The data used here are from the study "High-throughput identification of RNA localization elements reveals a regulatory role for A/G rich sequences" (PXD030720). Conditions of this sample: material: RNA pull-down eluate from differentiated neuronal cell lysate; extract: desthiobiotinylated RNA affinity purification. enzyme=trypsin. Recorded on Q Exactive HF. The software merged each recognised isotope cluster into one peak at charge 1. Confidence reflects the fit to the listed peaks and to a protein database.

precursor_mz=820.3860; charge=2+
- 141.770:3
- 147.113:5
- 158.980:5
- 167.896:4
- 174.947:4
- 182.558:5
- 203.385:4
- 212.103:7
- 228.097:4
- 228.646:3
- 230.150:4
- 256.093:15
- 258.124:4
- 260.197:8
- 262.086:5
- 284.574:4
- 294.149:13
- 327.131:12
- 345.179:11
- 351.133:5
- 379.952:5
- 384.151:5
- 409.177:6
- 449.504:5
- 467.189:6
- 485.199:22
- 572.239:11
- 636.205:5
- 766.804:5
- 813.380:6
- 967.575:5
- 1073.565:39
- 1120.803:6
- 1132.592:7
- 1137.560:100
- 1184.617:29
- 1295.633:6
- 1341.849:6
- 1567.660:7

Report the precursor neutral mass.
1638.757 Da, i.e. (m/z − 1.00728) × 2.

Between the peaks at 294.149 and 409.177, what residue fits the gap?
A residue mass of 115.027, that of aspartate (D), matches the observed gap of 115.028.

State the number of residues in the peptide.
Residue count: 15.

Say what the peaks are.
y1	147.113
PN internal	212.103
y2-CH4SO	230.150
b3-H2O	256.093
y2	294.149
b4-H2O	327.131
y3-CH4SO	345.179
b5-H2O	384.151
y3	409.177
b6-H2O	485.199
y4	572.239
y6	813.380
y9-CH4SO	1073.565
y9	1137.560
y11	1295.633

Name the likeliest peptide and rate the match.
DGTAGTPNLQLYDM[Oxidation]K
Reliability: 99%